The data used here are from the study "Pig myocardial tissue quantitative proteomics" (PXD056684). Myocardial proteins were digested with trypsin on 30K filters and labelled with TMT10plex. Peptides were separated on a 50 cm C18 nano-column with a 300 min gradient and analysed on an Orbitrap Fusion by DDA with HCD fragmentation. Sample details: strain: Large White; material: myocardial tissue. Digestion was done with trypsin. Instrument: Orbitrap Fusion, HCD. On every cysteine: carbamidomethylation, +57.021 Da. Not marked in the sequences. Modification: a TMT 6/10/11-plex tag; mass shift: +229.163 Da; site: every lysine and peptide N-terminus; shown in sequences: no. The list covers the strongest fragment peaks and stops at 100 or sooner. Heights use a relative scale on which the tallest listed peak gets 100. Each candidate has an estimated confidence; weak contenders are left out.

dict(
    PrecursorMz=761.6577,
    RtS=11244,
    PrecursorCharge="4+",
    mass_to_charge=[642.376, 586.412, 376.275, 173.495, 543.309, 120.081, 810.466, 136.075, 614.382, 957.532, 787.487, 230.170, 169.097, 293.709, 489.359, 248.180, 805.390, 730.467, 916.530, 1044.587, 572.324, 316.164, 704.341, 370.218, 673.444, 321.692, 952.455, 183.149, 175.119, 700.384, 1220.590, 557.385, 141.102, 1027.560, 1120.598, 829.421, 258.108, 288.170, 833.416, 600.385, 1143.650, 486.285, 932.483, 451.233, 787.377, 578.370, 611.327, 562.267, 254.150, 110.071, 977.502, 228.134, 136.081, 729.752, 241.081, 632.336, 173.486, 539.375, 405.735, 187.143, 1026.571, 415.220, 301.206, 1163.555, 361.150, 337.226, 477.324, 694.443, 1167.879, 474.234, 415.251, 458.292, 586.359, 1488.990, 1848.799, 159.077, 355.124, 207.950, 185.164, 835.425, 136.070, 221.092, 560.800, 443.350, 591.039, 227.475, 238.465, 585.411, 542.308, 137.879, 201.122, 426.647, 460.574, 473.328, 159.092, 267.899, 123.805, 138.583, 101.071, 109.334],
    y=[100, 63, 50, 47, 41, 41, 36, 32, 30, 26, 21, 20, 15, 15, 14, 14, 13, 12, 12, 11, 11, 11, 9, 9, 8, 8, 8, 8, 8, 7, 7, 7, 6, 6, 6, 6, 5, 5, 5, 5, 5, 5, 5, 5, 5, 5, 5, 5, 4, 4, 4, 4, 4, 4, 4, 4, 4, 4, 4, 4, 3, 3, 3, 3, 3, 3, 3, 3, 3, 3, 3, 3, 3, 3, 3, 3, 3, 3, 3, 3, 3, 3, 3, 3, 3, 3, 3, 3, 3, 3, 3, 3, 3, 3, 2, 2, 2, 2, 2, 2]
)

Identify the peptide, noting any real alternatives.
AGGAGVPAFYTSTGYGTLVQEGGSPIK
Assignment confidence: very strong
Lower-ranked matches: n/a

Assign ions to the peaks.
{"imm Q": 101.071, "imm F": 120.081, "imm Y": 136.075, "internal PA-CO": 141.102, "internal TG": 159.077, "internal PA": 169.097, "internal GY": 221.092, "internal VQ": 228.134, "whole tag": 230.170, "internal GVP": 254.150, "internal QE": 258.108, "y3++": 293.709, "b1": 301.206, "internal PAF": 316.164, "y4++": 337.226, "y1": 376.275, "b3": 415.251, "a4": 458.292, "b4": 486.285, "y2": 489.359, "b5": 543.309, "y3": 586.412, "a6": 614.382, "b6": 642.376, "y4": 673.444, "y5": 730.467, "y6": 787.487, "b8": 810.466, "y7": 916.530, "b9": 957.532, "y8-H2O": 1026.571, "y8-NH3": 1027.560, "y8": 1044.587, "b10": 1120.598, "y9": 1143.650}
Probably co-isolated: STNGDTFLGGEDFDQALLR, 3+, precursor 762.38. Ions: y1 175.119, y5 600.385, b5 704.341, b6 805.390, b7 952.455, y8 977.502, y11 1220.590